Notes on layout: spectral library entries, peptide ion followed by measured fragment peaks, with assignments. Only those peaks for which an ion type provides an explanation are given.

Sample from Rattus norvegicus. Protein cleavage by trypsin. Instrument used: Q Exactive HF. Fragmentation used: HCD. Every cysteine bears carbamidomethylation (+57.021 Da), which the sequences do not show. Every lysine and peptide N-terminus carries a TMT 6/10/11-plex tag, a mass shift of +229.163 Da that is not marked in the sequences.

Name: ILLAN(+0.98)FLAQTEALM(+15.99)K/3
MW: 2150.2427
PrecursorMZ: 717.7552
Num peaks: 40
101.072 13 Q immonium
102.056 6 E immonium
120.081 49 F immonium
157.134 4 internal LA-CO
185.129 11 internal LA
187.073 4 internal AN(+0.98)
200.104 12 internal AQ
212.103 11 internal QT-H2O
213.087 8 internal TE-H2O
230.114 8 internal QT
230.171 30 whole tag
231.098 9 internal TE
262.160 7 y2²⁺
284.123 4 internal TEA-H2O
302.136 9 internal TEA
313.188 8 internal LAQ
315.260 5 a1
318.701 7 y3²⁺
343.253 14 b1
376.276 80 y1
456.339 15 b2
459.314 39 y2-CH4SO
523.312 51 y2
559.803 5 y8-H2O²⁺
569.426 28 b3
572.399 25 y3-CH4SO
636.399 39 y3
640.464 38 b4
643.438 23 y4-CH4SO
707.437 29 y4
755.487 59 b5
772.483 14 y5-CH4SO
836.478 21 y5
873.527 18 y6-CH4SO
902.557 100 b6
937.517 16 y6
1001.585 6 y7-CH4SO
1015.641 41 b7
1086.679 39 b8
1214.728 8 b9
Match probability: 99%

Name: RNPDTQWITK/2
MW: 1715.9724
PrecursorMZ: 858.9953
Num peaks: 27
230.171 36 whole tag
376.276 30 y1
386.271 19 b1
472.325 4 a2
477.325 27 y2
483.293 2 b2-NH3
500.316 17 b2
564.303 3 b7²⁺
590.408 10 y3
620.838 3 b8²⁺
621.339 3 b8²⁺ iso1
695.373 4 b4-NH3
712.396 64 b4
776.493 8 y4
849.990 32 precursor-H2O²⁺
850.485 100 precursor-NH3²⁺
941.504 5 b6
988.571 16 y6-NH3
1005.595 49 y6
1127.571 3 b7
1217.673 15 y8
1223.651 2 b8-NH3
1240.680 6 b8
1313.728 3 a9
1314.705 3 y9-NH3
1331.721 14 y9
1341.725 7 b9
Match probability: 99%